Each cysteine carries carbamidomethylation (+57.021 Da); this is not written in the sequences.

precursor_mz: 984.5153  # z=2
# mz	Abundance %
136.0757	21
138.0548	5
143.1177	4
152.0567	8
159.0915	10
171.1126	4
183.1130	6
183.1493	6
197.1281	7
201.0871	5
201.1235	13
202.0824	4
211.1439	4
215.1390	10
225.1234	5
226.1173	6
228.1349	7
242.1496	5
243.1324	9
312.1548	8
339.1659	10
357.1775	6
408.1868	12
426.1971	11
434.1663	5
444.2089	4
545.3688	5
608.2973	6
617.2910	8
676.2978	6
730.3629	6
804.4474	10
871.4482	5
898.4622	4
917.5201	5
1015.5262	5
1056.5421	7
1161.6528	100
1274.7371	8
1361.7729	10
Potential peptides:
  ELNSYSIPFLGSDISVVK: secure
PTMs: none; Theoretical neutral mass: 1967.0252 Da; Precursor error: -4.6 ppm; Bonds covered: 8 of 17; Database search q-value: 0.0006; Protein match: Saccharopine dehydrogenase-like oxidoreductase (Sccpdh, Q8R127); Protein's organism: Mus musculus
Fragment matches: 545.3688: y5, 804.4474: y8, 1161.6528: y11, 1274.7371: y12, 1361.7729: y13, 243.1324: b2, 357.1775: b3, 444.2089: b4, 225.1234: b2-18, 339.1659: b3-18, 426.1971: b4-18, 676.2978: b6-18, 215.1390: a2, 143.1177: internal LG-28, 171.1126: internal LG, 183.1130: internal SI-18, 183.1493: internal IP-28, 201.1235: internal SI, 202.0824: internal NS, 211.1439: internal IP, 228.1349: internal LN, 617.2910: internal PFLGSD, 136.0757: Y immonium

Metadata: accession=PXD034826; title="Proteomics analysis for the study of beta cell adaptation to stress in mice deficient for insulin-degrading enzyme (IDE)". The sample derives from Mus musculus. Conditions of this sample: strain: NOD; material: pancreatic islets. The digest was prepared with trypsin. Instrument for these spectra: timsTOF. Peaks come from MaxQuant's processed lists, in which most multiply charged fragments are given as 1+.